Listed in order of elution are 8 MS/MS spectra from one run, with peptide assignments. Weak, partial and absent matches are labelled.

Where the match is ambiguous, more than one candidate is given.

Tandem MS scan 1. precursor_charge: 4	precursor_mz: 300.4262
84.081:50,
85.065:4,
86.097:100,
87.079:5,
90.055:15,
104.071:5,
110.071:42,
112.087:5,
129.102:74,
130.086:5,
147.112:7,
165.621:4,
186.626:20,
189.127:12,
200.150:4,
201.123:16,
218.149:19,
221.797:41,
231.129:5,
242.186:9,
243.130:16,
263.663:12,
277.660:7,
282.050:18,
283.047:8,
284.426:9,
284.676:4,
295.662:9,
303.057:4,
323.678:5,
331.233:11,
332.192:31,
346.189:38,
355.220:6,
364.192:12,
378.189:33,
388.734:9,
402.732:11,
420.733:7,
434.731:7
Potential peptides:
1) RRSM[Oxidation]AHILKA [fairly high]
Labelled peaks:
imm K-NH3: 84.081
imm L/I: 86.097
y1: 90.055
imm H: 110.071
imm R-NH3: 112.087
y2-NH3: 201.123
y2: 218.149
precursor-CH4SO++++: 284.426
precursor-CH4SO++++ isotope: 284.676
y3: 331.233
b6++: 378.189
b7++: 434.731

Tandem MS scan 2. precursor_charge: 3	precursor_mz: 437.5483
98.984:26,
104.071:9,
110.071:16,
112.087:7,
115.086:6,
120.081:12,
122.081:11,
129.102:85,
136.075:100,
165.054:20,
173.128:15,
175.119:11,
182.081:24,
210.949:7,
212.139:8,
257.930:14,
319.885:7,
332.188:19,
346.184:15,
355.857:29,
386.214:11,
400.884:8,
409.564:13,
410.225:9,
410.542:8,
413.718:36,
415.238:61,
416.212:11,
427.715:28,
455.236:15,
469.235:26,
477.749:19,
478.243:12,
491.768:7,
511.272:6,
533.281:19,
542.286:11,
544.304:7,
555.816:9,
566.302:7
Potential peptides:
1) RRSQYYM[Oxidation]KY [fairly high]
Labelled peaks:
imm R-NH3: 112.087
imm Y: 136.075
y1: 182.081
b5++: 346.184
precursor-CH4SO+++: 416.212
b6++: 427.715
b4-NH3: 511.272

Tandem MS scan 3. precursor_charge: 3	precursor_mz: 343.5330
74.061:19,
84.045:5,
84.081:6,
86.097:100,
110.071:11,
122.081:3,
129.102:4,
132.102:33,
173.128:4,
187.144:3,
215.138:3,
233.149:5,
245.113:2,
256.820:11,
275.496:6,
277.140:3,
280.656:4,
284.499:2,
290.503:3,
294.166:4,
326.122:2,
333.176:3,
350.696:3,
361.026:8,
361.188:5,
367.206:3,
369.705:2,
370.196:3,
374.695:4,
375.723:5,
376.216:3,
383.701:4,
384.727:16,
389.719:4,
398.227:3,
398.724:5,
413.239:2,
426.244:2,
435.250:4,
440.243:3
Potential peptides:
1) HRSKSSLTL [fairly high]
Labelled peaks:
imm T: 74.061
imm K-NH3: 84.081
imm L/I: 86.097
imm H: 110.071
y1: 132.102
y2-H2O: 215.138
y2: 233.149
b2-NH3: 277.140
b2: 294.166
b6-H2O++: 333.176
b7-H2O++: 389.719
b7++: 398.724
b8-H2O++: 440.243

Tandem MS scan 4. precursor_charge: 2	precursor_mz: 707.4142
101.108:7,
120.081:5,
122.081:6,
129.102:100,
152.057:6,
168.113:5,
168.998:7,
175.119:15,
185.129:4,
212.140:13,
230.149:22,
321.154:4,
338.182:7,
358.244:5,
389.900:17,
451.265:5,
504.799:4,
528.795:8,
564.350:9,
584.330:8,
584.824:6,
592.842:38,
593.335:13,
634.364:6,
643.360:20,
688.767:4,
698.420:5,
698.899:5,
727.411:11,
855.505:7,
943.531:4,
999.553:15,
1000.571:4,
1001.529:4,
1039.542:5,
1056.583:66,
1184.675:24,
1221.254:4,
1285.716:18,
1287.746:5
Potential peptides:
1) KTKGGSKYLIYR [high]
Labelled peaks:
a1: 101.108
y1: 175.119
b2-H2O: 212.140
b2: 230.149
y2-NH3: 321.154
y2: 338.182
b3: 358.244
y3: 451.265
y9++: 528.795
y4: 564.350
y10-NH3++: 584.330
y10++: 592.842
y11-H2O++: 634.364
y11++: 643.360
precursor-NH3++: 698.899
y5: 727.411
y6: 855.505
y8: 999.553
y9: 1056.583
y10: 1184.675
y11: 1285.716

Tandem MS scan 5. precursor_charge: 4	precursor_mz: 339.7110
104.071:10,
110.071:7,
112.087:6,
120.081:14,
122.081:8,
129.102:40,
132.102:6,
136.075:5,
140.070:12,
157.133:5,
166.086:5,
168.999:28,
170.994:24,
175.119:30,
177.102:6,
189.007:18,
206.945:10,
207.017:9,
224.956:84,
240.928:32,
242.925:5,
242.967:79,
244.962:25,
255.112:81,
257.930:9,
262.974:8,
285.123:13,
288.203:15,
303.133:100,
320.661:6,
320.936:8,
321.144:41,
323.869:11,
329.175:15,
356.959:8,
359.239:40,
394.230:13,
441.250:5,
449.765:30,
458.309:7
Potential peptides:
1) RTNERLKVALR [high]
Labelled peaks:
imm R-NH3: 112.087
y1: 175.119
y2: 288.203
b5-NH3++: 320.661
b5++: 329.175
y3: 359.239
b7-NH3++: 441.250
b7++: 449.765
y4: 458.309

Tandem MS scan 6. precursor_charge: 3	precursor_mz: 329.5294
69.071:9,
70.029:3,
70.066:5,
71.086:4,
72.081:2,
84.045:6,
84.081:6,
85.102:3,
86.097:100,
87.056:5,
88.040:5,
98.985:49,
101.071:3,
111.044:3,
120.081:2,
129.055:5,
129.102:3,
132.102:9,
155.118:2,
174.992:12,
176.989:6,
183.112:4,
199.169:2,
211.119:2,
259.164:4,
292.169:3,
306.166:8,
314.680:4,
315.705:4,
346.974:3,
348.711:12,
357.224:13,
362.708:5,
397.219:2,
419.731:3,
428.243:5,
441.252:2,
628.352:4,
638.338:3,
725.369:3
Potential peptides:
1) ARKSGQLNL [medium]
2) SLRRDVQL [very low]
The evidence is split between these peptides.
Labelled peaks (best match):
imm Q-NH3: 84.045
imm K-NH3: 84.081
imm L/I: 86.097
imm N: 87.056
imm Q: 101.071
y1: 132.102
b2-NH3: 211.119
b6-NH3++: 306.166
b6++: 314.680
b7-NH3++: 362.708
b8-NH3++: 419.731
b8++: 428.243
b6: 628.352

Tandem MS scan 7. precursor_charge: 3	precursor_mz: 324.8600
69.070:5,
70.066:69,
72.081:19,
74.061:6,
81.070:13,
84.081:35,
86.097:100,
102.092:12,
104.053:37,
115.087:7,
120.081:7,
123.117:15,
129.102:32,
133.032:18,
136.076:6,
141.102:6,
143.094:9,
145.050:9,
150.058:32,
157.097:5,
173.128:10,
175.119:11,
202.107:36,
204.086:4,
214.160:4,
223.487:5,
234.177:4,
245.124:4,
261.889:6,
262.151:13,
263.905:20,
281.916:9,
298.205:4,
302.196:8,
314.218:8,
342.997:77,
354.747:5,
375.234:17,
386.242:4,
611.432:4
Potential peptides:
1) GRKLISPAM [low]
Labelled peaks:
imm P: 70.066
imm K-NH3: 84.081
imm L/I: 86.097
imm M: 104.053
y1: 150.058

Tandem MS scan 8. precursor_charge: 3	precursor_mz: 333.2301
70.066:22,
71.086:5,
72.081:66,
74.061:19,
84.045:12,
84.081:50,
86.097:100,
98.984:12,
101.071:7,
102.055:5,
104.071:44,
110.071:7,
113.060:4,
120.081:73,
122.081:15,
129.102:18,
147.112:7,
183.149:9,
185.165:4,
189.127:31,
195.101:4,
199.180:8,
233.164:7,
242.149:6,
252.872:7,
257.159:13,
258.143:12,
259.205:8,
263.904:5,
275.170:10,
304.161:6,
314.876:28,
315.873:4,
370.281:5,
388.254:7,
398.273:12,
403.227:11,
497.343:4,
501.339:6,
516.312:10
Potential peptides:
1) KVAVVLIQK [high]
Labelled peaks:
imm V: 72.081
y1++: 74.061
imm Q-NH3: 84.045
imm K-NH3: 84.081
imm L/I: 86.097
imm Q: 101.071
y1-H2O: 129.102
y1: 147.112
y2-H2O: 257.159
y2-NH3: 258.143
y2: 275.170
a4: 370.281
y3: 388.254
b4: 398.273
b5: 497.343
y4: 501.339

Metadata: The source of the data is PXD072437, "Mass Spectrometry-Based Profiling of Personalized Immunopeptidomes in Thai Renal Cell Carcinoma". The sample was prepared from Homo sapiens. Immunopeptidomes of renal cell carcinoma tumours from 13 patients were profiled to find tumour-specific HLA class I ligands and neoantigens. Patient exome sequencing gave personalised protein databases. Peptides were identified by database search and de novo sequencing, and each tumour's peptides were fractionated and run as a fraction series. The sample: material: kidney tumour tissue; clinical group: renal cell carcinoma; extract: HLA class I immunopeptides (W6/32 immunoprecipitation); fraction: 1. A protease was not used on the sample before the peptides were measured. Mass spectrometer used: Q Exactive HF.